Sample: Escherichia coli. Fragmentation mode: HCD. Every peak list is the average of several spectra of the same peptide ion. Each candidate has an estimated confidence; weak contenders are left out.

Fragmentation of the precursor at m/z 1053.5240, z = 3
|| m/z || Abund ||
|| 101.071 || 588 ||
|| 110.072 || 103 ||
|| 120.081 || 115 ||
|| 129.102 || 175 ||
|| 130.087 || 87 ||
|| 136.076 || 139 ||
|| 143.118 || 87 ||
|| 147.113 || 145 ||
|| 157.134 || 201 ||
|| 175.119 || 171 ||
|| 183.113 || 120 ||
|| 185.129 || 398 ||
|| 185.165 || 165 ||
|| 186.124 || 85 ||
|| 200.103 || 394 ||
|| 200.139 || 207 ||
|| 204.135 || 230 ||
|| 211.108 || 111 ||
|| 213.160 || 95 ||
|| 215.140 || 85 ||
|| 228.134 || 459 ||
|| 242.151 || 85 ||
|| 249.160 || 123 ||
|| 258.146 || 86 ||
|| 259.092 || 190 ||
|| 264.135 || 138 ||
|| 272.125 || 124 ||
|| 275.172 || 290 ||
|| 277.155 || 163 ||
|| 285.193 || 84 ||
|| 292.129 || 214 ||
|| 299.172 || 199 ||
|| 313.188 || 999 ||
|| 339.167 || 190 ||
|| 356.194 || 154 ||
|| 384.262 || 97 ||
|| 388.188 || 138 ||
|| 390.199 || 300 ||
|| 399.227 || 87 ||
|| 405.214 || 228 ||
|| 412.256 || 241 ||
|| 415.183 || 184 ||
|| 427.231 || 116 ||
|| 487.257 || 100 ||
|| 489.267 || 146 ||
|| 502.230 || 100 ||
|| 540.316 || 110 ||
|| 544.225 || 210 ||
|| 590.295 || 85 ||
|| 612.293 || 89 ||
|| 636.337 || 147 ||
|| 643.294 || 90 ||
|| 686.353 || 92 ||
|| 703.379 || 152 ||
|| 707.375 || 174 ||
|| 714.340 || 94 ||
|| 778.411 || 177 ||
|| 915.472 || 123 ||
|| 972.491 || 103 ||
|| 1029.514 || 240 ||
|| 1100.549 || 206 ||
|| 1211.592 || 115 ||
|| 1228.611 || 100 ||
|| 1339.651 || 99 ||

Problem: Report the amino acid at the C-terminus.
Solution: K, lysine.

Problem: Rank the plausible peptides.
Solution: QVQYLVDGLEEIGVVC(+57.02)QQAGGHAAFVDAGK
Confidence: high, 99%
Next best: none in contention

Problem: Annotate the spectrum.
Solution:
101.071	a1
228.134	b2
200.103	int. QA
390.199	y4
275.172	y3
1029.514	y11
204.135	y2
405.214	int. QYL
292.129	int. QY
200.139	a2
1100.549	y12
259.092	int. EE
339.167	b3-NH3
415.183	int. DGLE
778.411	y8
129.102	y1-H2O
707.375	y7
185.165	int. LV-CO
277.155	int. YL
356.194	b3
636.337	y6
489.267	y5
147.113	y1
136.076	immonium Y
264.135	int. QY-CO
272.125	int. VDG
915.472	y9
249.160	int. YL-CO
1211.592	y13-NH3
120.081	immonium F
211.108	b2-NH3
972.491	y10
110.072	immonium H
502.230	b4-NH3
1228.611	y13
1339.651	y14-NH3
213.160	int. LV
399.227	int. EIGV
130.087	y1-NH3
258.146	y3-NH3
186.124	y2-H2O

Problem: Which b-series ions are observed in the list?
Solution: b2 and b3.

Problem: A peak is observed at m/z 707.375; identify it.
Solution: m/z 707.375 is labelled y7, which refers to the last 7 residues (AFVDAGK), charge 1+.